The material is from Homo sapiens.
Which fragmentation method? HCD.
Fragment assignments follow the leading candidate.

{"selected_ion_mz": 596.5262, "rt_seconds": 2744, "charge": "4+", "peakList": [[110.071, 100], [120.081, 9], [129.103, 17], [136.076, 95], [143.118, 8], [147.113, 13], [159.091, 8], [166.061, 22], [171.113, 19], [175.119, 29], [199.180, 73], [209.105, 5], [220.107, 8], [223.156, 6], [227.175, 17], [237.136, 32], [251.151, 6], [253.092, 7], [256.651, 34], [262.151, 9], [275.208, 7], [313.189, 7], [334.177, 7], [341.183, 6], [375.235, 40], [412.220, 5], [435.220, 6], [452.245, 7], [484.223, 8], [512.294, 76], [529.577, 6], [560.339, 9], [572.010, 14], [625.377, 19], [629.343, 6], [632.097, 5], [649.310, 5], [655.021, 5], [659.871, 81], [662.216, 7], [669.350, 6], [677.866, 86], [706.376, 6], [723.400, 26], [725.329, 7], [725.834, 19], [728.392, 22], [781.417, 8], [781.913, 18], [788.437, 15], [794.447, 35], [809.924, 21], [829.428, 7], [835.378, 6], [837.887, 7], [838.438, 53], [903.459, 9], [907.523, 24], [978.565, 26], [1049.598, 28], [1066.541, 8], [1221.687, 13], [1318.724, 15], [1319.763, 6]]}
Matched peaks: immonium H (110.071) | immonium Y (136.076) | y4 (512.294) | y3 (375.235) | y4++ (256.651) | b2 (237.136) | y1 (175.119) | y5 (625.377) | y6 (788.437) | y2 (262.151) | y7 (903.459) | y8 (1066.541) | y7++ (452.245) | y5++ (313.189) | y11++ (725.329) | y12+++ (529.577)
Candidate peptides:
#1 VHSDGTISHHDMYDYLHLSR (0.99)
Modified residues: none | Molecular formula: C103H151N31O33S | Precursor error: -2.3 ppm | From protein: Platelet-activating factor acetylhydrolase IB subunit alpha1 (PAFAH1B3, Q15102) | Organism: Homo sapiens | Observed mass: 2382.076 Da | Order taken from the database: V1-H2, S3-S8, H10-M12